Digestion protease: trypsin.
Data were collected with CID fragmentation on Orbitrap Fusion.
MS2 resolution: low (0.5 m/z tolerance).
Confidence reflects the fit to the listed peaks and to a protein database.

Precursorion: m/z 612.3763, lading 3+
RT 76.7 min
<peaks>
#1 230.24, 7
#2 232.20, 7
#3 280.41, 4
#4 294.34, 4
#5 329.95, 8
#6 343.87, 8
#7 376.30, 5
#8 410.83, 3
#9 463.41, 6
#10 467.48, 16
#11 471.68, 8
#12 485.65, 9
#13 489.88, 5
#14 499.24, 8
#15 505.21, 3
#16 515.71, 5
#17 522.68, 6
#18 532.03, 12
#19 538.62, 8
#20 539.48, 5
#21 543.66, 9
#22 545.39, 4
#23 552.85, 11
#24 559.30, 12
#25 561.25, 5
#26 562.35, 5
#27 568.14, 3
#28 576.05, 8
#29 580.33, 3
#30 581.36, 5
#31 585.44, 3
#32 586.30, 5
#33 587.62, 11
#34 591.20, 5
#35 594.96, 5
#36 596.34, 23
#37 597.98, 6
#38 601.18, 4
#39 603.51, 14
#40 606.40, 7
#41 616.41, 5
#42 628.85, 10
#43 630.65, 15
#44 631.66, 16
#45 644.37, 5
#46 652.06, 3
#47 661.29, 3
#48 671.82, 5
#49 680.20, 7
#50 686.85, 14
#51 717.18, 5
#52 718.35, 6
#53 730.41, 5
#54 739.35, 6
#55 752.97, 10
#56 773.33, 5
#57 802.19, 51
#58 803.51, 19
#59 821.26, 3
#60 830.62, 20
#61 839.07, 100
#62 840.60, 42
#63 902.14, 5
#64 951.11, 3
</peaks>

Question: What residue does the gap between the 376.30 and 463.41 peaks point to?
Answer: The gap amounts to 87.11; the matching residue is serine (S) at residue mass 87.03.

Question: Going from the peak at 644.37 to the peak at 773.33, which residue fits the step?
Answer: Measured gap 128.96 versus residue mass 129.04: a match to glutamate (E).

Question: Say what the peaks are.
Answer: {"y1": 376.30, "y2": 463.41, "y4 2+": 467.48, "y5 2+": 532.03, "y6 2+": 596.34, "y9 2+": 752.97, "b4": 644.37, "b5": 773.33, "b8 2+": 686.85, "b9 2+": 730.41, "y3-NH3": 803.51, "y6-H2O 2+": 587.62}

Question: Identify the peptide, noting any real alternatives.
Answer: (tmt)-TALEEEIK(tmt)SK(tmt)
How sure: 99%
Other possibilities: n/a

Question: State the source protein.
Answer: Ras GTPase-activating-like protein IQGAP2 (IQGAP2, Q13576), residues 941 to 950.

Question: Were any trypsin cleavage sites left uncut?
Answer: 1 (after K8).

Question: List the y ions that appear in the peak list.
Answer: y1, y2, y4, y5, y6 and y9.